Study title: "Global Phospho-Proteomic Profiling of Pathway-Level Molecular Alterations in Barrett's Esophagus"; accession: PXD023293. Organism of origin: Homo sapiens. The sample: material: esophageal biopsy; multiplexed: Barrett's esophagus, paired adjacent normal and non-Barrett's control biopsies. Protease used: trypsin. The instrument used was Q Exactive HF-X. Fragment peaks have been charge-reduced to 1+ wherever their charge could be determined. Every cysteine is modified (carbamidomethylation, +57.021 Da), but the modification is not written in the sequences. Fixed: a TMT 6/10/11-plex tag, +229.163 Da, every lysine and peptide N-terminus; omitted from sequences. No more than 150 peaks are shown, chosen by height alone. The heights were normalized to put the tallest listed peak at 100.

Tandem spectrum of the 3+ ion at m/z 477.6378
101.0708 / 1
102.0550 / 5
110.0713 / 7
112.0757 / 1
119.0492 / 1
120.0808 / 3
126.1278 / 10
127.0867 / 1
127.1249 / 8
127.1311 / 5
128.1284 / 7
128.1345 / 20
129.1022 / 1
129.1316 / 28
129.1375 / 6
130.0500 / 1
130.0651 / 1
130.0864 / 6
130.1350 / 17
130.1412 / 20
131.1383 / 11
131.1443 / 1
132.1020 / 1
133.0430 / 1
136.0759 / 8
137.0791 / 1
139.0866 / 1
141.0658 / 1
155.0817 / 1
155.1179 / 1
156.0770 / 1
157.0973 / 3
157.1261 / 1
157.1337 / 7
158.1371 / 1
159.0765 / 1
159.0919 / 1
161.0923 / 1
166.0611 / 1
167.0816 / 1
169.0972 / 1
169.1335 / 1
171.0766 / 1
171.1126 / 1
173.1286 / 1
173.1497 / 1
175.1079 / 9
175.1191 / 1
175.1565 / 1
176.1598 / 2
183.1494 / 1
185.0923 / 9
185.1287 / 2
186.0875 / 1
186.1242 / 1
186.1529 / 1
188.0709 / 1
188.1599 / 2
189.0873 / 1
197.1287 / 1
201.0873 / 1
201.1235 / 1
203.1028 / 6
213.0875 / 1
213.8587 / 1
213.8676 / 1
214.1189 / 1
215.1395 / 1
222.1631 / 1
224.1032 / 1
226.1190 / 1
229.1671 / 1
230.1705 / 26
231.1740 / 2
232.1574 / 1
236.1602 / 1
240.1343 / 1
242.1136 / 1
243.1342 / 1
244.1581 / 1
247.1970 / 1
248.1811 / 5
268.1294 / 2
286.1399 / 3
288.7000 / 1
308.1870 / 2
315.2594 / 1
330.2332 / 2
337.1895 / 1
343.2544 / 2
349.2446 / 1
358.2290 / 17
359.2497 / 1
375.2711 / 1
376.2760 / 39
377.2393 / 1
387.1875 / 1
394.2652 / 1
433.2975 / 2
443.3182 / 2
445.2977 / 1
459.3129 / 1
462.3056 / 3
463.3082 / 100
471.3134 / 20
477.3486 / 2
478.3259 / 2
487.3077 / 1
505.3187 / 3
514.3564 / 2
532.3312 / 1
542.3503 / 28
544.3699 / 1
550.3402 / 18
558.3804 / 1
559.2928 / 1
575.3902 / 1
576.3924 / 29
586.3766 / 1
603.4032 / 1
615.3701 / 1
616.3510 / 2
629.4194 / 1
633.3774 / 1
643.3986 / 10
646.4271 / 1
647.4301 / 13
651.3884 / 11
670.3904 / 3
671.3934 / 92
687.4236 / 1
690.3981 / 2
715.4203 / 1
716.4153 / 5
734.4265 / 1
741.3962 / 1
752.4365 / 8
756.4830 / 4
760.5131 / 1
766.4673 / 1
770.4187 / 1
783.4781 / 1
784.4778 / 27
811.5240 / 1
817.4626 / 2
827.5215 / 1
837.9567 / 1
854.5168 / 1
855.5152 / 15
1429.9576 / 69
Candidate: QLAELAISK, 99%
Calculated mass: 1429.8910 Da | Precursor mass error: +0.4 ppm | Backbone bonds with an ion: 8 of 8 | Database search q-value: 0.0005 | Protein match: Coatomer subunit beta' (COPB2, P35606) | Neutral mass: 1429.892 Da
Explained peaks: immonium Q (101.07), immonium E (102.06), reporter ion (126.13), reporter ion (127.12), reporter ion (127.13), reporter ion (128.13), reporter ion (128.13), reporter ion (129.13), reporter ion (129.14), reporter ion (130.14), reporter ion (130.14), reporter ion (131.14), reporter ion (131.14), int. LA-CO (157.13), int. LA-CO isotope (158.14), int. IS-CO (173.13), int. LA (185.13), int. AE (201.09), int. IS (201.12), int. EL-CO (215.14), whole tag (230.17), whole tag isotope (231.17), y2^2+ (232.16), int. EL (243.13), y3^2+ (288.70), a1 (330.23), b1 (358.23), y1-NH3 (359.25), y1 (376.28), a2 (443.32), y2-H2O (445.30), y2 (463.31), b2 (471.31), a3 (514.36), b3 (542.35), y3-H2O (558.38), y3 (576.39), y4-H2O (629.42), a4 (643.40), y4 (647.43), b4 (671.39), a5 (756.48), y5 (760.51), b5-H2O (766.47), b5 (784.48), a6 (827.52), b6 (855.52)